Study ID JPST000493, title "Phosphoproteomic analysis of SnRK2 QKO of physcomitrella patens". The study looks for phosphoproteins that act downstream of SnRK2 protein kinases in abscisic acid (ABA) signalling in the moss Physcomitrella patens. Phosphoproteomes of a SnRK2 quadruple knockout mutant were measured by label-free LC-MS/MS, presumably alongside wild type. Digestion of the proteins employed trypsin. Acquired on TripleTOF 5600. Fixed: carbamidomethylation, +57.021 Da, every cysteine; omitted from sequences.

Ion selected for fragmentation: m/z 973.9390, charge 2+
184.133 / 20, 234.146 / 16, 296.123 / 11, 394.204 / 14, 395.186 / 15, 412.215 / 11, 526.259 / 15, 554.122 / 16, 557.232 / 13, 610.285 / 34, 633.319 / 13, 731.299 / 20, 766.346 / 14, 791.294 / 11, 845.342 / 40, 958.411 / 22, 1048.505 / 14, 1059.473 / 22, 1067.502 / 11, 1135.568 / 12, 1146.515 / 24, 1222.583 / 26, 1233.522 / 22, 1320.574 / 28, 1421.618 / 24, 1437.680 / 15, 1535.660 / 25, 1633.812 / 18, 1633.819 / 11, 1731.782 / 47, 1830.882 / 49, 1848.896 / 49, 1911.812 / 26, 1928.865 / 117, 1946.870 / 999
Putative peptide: QSPVNTSSSTLNSSGS(ph)VSK - moderate, 70%; else QSPVNTSSSTLNSSGSVS(ph)K - very weak, 10%; else QSPVNTSSSTLNSS(ph)GSVSK - very weak, 5%; else QSPVNTSSSTLNS(ph)SGSVSK - very weak, 5%
Measured neutral mass: 1945.863 Da
What each peak is for the leading candidate: parent+ (1946.870), y17+ (1731.782), y8+ (845.342), b6-NH3+ (610.285), y13+ (1320.574), y13-H3PO4+ (1222.583), y15+ (1535.660), y11+ (1146.515), y14+ (1421.618), y9+ (958.411), y12+ (1233.522), y10+ (1059.473), y7+ (731.299), y17-H3PO4+ (1633.812), y2+ (234.146), b5+ (526.259), y15-H3PO4+ (1437.680), b4-NH3+ (395.186), b4-H2O+ (394.204), y5+ (557.232), y7-H3PO4+ (633.319), y12-H3PO4+ (1135.568), b4+ (412.215), b3-NH3+ (296.123)